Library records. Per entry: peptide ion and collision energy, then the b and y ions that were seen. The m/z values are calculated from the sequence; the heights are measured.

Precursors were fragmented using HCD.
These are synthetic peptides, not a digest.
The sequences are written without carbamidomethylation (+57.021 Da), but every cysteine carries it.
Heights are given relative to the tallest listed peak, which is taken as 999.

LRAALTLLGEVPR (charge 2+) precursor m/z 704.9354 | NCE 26
175.1190   218 [y1]
270.1924   224 [b2]
272.1717   348 [y2]
371.2401   999 [y3]
557.3042   237 [y5]
670.3882   227 [y6]
884.5200   111 [y8]
1038.6306   980 [b10]
1068.6411   120 [y10]
1137.6990   501 [b11]
1139.6783   493 [y11]

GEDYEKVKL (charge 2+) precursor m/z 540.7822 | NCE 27
132.1019   173 [y1]
187.0713   827 [b2]
260.1969   487 [y2]
302.0983   546 [b3]
359.2653   121 [y3]
390.2367   124 [y6(2+)]
447.7502   797 [y7(2+)]
465.1616   79 [b4]
475.2349   242 [b8(2+)]
487.3603   265 [y4]
512.2715   172 [y8(2+)]
594.2042   172 [b5]
616.4028   388 [y5]
722.2991   95 [b6]
779.4662   419 [y6]
821.3676   857 [b7]
894.4931   999 [y7]
949.4625   157 [b8]

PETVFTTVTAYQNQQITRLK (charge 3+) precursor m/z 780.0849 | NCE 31
147.1128   135 [y1]
227.1026   999 [b2]
260.1969   45 [y2]
328.1503   834 [b3]
416.2980   127 [y3]
427.2187   233 [b4]
500.7986   30 [y8(2+)]
517.3456   223 [y4]
564.8278   51 [y9(2+)]
574.2871   116 [b5]
630.4297   173 [y5]
646.3595   113 [y10(2+)]
675.3348   85 [b6]
681.8781   106 [y11(2+)]
732.4019   269 [y12(2+)]
776.3825   73 [b7]
781.9361   172 [y13(2+)]
832.4600   330 [y14(2+)]
875.4509   42 [b8]
882.9838   494 [y15(2+)]
886.5469   131 [y7]
956.5180   772 [y16(2+)]
1000.5898   265 [y8]
1006.0522   227 [y17(2+)]
1047.5356   73 [b10]
1056.5760   503 [y18(2+)]
1121.0973   200 [y19(2+)]
1128.6484   282 [y9]
1291.7117   296 [y10]
1362.7488   209 [y11]
1463.7965   304 [y12]
1562.8649   62 [y13]

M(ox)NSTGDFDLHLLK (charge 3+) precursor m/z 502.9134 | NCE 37
147.1128   999 [y1]
255.6736   483 [y4(2+)]
260.1969   594 [y2]
262.0856   554 [b2]
312.2156   314 [y5(2+)]
349.1176   87 [b3]
373.2809   576 [y3]
443.2633   222 [y7(2+)]
510.3398   686 [y4]
529.2875   288 [y9(2+)]
623.4239   541 [y5]
738.4509   571 [y6]
885.5193   310 [y7]
1000.5462   100 [y8]
1057.5676   470 [y9]

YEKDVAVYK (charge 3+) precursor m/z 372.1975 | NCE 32
147.1128   735 [y1]
205.1259   31 [y3(2+)]
268.6212   51 [b4(2+)]
293.1132   93 [b2]
310.1761   999 [y2]
403.2082   68 [b7(2+)]
409.2445   249 [y3]
421.2082   41 [b3]
480.2816   274 [y4]
536.2351   252 [b4]
579.3501   45 [y5]
635.3035   97 [b5]
706.3406   51 [b6]
805.4091   19 [b7]

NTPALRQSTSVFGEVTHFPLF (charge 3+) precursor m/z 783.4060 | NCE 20
166.0863   656 [y1]
216.0979   487 [b2]
279.1703   41 [y2]
313.1506   40 [b3]
376.2231   297 [y3]
485.2592   62 [b9(2+)]
523.2915   165 [y4]
528.7753   123 [b10(2+)]
578.3094   187 [b11(2+)]
597.3031   212 [y10(2+)]
646.8373   35 [y11(2+)]
651.8437   215 [b12(2+)]
660.3504   135 [y5]
680.3544   120 [b13(2+)]
744.8757   106 [b14(2+)]
761.3981   252 [y6]
794.4099   132 [b15(2+)]
844.9338   110 [b16(2+)]
860.4665   125 [y7]
868.4636   48 [b8]
913.4632   236 [b17(2+)]
926.4730   33 [y16(2+)]
969.5112   52 [b9]
983.0151   55 [y17(2+)]
986.9974   731 [b18(2+)]
989.5091   136 [y8]
1018.5336   84 [y18(2+)]
1035.5238   74 [b19(2+)]
1046.5305   480 [y9]
1056.5432   86 [b10]
1067.0601   999 [y19(2+)]
1092.0658   792 [b20(2+)]
1155.6117   204 [b11]
1193.5990   361 [y10]
1379.6995   31 [y12]

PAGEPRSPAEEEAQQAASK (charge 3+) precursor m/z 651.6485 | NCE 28
147.1128   97 [y1]
169.0972   334 [b2]
226.1186   107 [b3]
234.1448   105 [y2]
305.1819   70 [y3]
355.1612   281 [b4]
376.2191   66 [y4]
432.2221   75 [b9(2+)]
496.7434   145 [b10(2+)]
504.2776   86 [y5]
561.2647   146 [b11(2+)]
625.7860   212 [b12(2+)]
629.7991   45 [y12(2+)]
661.3046   164 [b13(2+)]
703.3734   205 [y7]
725.3339   105 [b14(2+)]
789.3632   71 [b15(2+)]
799.8921   745 [y15(2+)]
832.4159   150 [y8]
863.4370   62 [b9]
864.4134   95 [y16(2+)]
892.9241   999 [y17(2+)]
928.4427   782 [y18(2+)]
961.4585   66 [y9]
992.4796   99 [b10]

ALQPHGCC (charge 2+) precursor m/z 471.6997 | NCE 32
179.0485   414 [y1]
185.1284   422 [b2]
313.1870   64 [b3]
339.0791   148 [y2]
396.1006   141 [y3]
436.1811   18 [y7(2+)]
533.1595   819 [y4]
630.2123   999 [y5]
758.2709   121 [y6]
764.3508   21 [b7]
871.3549   24 [y7]

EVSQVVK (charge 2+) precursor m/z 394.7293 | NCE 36
147.1128   999 [y1]
246.1812   644 [y2]
345.2496   321 [y3]
473.3082   51 [y4]
560.3402   489 [y5]

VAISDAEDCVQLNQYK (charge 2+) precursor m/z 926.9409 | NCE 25
147.1128   278 [y1]
171.1128   578 [b2]
284.1969   250 [b3]
310.1761   311 [y2]
371.2289   207 [b4]
438.2347   302 [y3]
486.2558   190 [b5]
552.2776   847 [y4]
665.3617   758 [y5]
785.3461   184 [y13(2+)]
793.4203   999 [y6]
841.8881   302 [y14(2+)]
892.4887   372 [y7]
961.3931   218 [b9]
1052.5193   476 [y8]
1167.5463   891 [y9]
1188.5201   231 [b11]
1296.5889   760 [y10]
1367.6260   503 [y11]
1482.6530   296 [y12]
1569.6849   865 [y13]

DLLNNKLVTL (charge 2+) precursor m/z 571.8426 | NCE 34
132.1019   325 [y1]
229.1183   554 [b2]
233.1496   999 [y2]
332.2180   16 [y3]
342.2024   46 [b3]
349.6952   18 [b6(2+)]
406.2372   16 [b7(2+)]
456.2453   59 [b4]
506.2953   20 [b9(2+)]
570.2882   38 [b5]
573.3970   57 [y5]
687.4399   67 [y6]
698.3832   138 [b6]
801.4828   146 [y7]
811.4672   419 [b7]
910.5356   230 [b8]
914.5670   78 [y8]
1011.5833   26 [b9]

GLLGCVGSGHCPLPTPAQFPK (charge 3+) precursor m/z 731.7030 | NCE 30
147.1128   47 [y1]
171.1128   428 [b2]
244.1656   380 [y2]
284.1969   124 [b3]
341.2183   86 [b4]
344.1949   64 [y6(2+)]
391.2340   180 [y3]
443.2451   67 [y8(2+)]
501.2490   24 [b5]
519.2925   54 [y4]
549.7446   19 [b11(2+)]
590.3297   18 [y5]
600.3174   51 [b6]
628.3288   27 [y11(2+)]
687.3824   601 [y6]
696.8583   61 [y12(2+)]
725.3690   24 [y13(2+)]
768.8850   49 [y14(2+)]
788.4301   93 [y7]
797.3958   311 [y15(2+)]
846.9299   251 [y16(2+)]
885.4828   999 [y8]
926.9453   172 [y17(2+)]
938.4512   21 [b10]
955.4560   662 [y18(2+)]
1011.9980   228 [y19(2+)]
1095.6198   436 [y10]
1098.4819   23 [b11]
1255.6504   123 [y11]
1308.6188   57 [b13]
1449.7307   21 [y13]

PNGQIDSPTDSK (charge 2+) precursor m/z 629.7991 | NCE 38
147.1128   185 [y1]
212.1030   663 [b2]
234.1448   684 [y2]
269.1244   624 [b3]
349.1718   262 [y3]
397.1830   343 [b4]
450.2195   116 [y4]
510.2671   87 [b5]
547.2722   999 [y5]
625.2940   83 [b6]
634.3043   735 [y6]
712.3260   35 [b7]
749.3312   547 [y7]
862.4153   376 [y8]
990.4738   50 [y9]
1025.4534   22 [b10]
1047.4952   283 [y10]
1161.5382   174 [y11]

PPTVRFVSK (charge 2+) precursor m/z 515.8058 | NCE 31
147.1128   153 [y1]
195.1128   19 [b2]
234.1448   132 [y2]
399.2371   23 [b7(2+)]
418.7531   18 [y7(2+)]
467.2794   999 [y8(2+)]
735.4512   65 [y6]
797.4669   68 [b7]
836.4988   222 [y7]
884.4988   24 [b8]
933.5516   872 [y8]